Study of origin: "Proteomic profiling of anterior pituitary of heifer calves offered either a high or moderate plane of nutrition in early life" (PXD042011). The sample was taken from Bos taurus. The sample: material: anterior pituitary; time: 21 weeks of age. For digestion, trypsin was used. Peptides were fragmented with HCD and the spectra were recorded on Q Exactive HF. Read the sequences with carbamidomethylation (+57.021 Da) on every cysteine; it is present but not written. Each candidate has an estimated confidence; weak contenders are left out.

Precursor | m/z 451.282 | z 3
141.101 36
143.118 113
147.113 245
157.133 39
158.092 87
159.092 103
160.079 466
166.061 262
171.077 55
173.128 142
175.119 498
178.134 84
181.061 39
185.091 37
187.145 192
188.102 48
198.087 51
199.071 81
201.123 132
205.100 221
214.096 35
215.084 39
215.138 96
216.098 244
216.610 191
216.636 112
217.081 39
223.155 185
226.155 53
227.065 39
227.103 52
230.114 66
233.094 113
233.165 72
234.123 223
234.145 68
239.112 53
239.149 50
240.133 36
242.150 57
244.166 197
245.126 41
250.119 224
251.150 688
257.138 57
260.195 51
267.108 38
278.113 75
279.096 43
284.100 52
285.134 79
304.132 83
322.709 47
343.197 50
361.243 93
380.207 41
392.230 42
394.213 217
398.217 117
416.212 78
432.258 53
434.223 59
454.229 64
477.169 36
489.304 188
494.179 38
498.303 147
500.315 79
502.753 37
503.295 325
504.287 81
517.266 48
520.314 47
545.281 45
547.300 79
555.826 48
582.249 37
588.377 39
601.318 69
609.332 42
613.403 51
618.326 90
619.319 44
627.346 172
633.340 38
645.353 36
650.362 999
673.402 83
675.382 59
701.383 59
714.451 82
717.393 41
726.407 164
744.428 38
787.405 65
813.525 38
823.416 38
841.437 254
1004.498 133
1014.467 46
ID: IKAPEVTIQKPK
Match probability: 90%
PTMs: none; Share of listed intensity explained: 8%; Cleavages seen: 8 of 11; Source protein: AHNAK nucleoprotein (AHNAK, A0A3Q1NE82); Organism: Bos taurus; Neutral mass: 1350.824 Da; Order not shown by the fragments: I1-K2, P4-E5, Q9-K10
Ion assignments: y1 +K = 147.113, y2 +P = 244.166, y4 +QK = 500.315, y5 +I = 613.403, y6 +T = 714.451, y7 +V = 813.525, y9^2 +PE = 520.314, y10^2 +A = 555.826, y2-H2O = 226.155, y4-NH3^2 = 242.150